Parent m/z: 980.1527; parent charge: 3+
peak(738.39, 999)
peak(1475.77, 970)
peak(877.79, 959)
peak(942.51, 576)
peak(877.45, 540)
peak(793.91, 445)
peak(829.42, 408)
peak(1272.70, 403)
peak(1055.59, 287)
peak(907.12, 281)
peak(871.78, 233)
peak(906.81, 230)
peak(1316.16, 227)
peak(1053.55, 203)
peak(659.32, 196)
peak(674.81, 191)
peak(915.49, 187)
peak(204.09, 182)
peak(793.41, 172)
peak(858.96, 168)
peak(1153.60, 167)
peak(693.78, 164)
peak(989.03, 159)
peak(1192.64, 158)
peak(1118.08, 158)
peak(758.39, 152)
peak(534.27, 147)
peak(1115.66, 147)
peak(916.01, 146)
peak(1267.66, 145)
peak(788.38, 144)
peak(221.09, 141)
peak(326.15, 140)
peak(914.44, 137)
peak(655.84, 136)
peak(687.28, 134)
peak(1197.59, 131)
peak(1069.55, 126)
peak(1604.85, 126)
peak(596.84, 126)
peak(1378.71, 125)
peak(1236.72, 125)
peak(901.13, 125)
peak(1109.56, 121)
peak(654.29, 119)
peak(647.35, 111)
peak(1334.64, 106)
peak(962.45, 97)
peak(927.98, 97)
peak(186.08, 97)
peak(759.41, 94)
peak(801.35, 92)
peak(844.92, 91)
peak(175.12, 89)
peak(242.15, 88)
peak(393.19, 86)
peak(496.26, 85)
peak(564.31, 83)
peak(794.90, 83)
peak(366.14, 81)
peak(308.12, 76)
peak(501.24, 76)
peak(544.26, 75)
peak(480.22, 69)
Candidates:
#1 YGSPGGNAQ[Deamidated]EFILQPGEHIIAVYGTYR, probability 0.50
#2 YGSPGGNAQ[Deamidated]EFILQPGEHILAVYGTYR, probability 0.50
The sequence fits with Ile and with Leu.
Assigned peaks (top candidate): y1 at 175.12; b2 at 221.09; int LQ at 242.15; b3 at 308.12; int PGGN at 326.15; y4 at 496.26; int PGEHI at 534.27; y10(2+) at 596.84; y5 at 659.32; b8-17 at 687.28; y13(2+) at 738.39; y6 at 758.39; y14-18(2+) at 793.41; y14-17(2+) at 793.91; y7 at 829.42; y15(2+) at 858.96; y16(2+) at 915.49; y8 at 942.51; y17(2+) at 989.03; y18(2+) at 1053.55; y9 at 1055.59; y19-17(2+) at 1109.56; y19(2+) at 1118.08; y20(2+) at 1153.60; y10 at 1192.64; y23(2+) at 1267.66; y24(2+) at 1316.16; y12 at 1378.71; y13 at 1475.77

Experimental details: Species: Sus scrofa. Sample conditions: material: vocal fold; treatment: decellularized. The peptides come from proteins digested with trypsin. The peptides were measured on Orbitrap Fusion.